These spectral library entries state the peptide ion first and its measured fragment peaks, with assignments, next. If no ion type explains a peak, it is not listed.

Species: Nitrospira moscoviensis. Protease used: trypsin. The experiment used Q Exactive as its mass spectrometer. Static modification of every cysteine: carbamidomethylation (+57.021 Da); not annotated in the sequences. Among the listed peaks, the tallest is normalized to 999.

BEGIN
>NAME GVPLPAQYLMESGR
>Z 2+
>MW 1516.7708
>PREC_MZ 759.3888
MZ|Int.|label
129.102|213|a2
141.102|145|internal PA-28
157.097|48|b2
169.096|143|internal PA
175.118|67|y1
183.148|665|internal PL-28
211.143|255|internal PL
254.149|271|b3
297.154|282|internal PAQ
319.170|107|y3
448.212|108|y4
460.217|89|internal PAQY
483.224|47|y8-18^2
567.760|48|y10-17^2
576.277|303|y10^2
579.252|150|y5
632.817|44|y11^2
692.333|155|y6
855.397|298|y7
966.422|60|y8-17
983.457|177|y8
1054.491|140|y9
1151.544|999|y10
1361.687|87|y12
END
Confidence: very high, 99%